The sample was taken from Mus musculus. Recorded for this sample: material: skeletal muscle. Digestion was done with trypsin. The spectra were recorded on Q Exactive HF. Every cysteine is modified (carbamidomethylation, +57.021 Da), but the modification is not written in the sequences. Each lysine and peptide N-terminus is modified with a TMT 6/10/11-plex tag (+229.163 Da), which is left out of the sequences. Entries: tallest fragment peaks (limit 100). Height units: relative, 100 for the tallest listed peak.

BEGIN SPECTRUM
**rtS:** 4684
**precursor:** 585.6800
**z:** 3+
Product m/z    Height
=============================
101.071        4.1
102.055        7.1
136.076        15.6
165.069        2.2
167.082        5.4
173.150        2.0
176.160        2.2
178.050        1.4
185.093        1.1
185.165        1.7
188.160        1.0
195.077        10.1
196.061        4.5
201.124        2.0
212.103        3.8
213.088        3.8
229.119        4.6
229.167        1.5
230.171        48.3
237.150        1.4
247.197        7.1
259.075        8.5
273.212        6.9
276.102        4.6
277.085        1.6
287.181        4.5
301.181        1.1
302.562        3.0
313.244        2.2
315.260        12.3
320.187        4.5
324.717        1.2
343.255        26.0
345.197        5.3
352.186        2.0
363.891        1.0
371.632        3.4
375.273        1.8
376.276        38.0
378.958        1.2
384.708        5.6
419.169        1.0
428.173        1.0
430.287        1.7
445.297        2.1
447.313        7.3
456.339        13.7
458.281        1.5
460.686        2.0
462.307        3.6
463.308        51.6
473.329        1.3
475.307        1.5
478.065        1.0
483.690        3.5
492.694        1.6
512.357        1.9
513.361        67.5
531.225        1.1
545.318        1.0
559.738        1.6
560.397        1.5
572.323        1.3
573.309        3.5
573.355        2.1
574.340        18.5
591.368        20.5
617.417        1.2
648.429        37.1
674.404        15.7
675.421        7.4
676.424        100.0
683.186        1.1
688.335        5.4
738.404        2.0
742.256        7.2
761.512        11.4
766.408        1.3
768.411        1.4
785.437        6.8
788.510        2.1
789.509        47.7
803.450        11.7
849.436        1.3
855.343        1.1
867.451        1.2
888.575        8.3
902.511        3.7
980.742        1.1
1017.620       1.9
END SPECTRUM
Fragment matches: 376.276 = y1 +K, 463.308 = y2 +S, 591.368 = y3 +Q, 738.404 = y4 +M[Oxidation], 867.451 = y5 +E, 343.255 = b1 +I, 456.339 = b2 +L, 513.361 = b3 +G, 676.424 = b4 +Y, 789.509 = b5 +I, 888.575 = b6 +V, 1017.620 = b7 +E, 445.297 = y2-18, 573.355 = y3-18, 574.340 = y3-17, 287.181 = y3-18(2+), 674.404 = y4-64, 803.450 = y5-64, 849.436 = y5-18, 902.511 = y6-64, 315.260 = a1, 648.429 = a4, 761.512 = a5, 201.124 = internal VE-28, 229.119 = internal VE, 259.075 = internal EM[Oxidation]-18, 276.102 = internal M[Oxidation]Q, 277.085 = internal EM[Oxidation], 101.071 = immonium Q, 102.055 = immonium E, 136.076 = immonium Y, 230.171 = tag ion
Putative peptide: ILGYIVEM[Oxidation]QSK
Est. probability: 0.99
Formula: C74[13C]8H137N15[15N]2O22S | Theoretical neutral mass: 1754.0054 Da | Precursor error: +7.3 ppm | Protein: Titin (Ttn, A2ASS6) | Species: Mus musculus | Precursor neutral mass: 1754.018 Da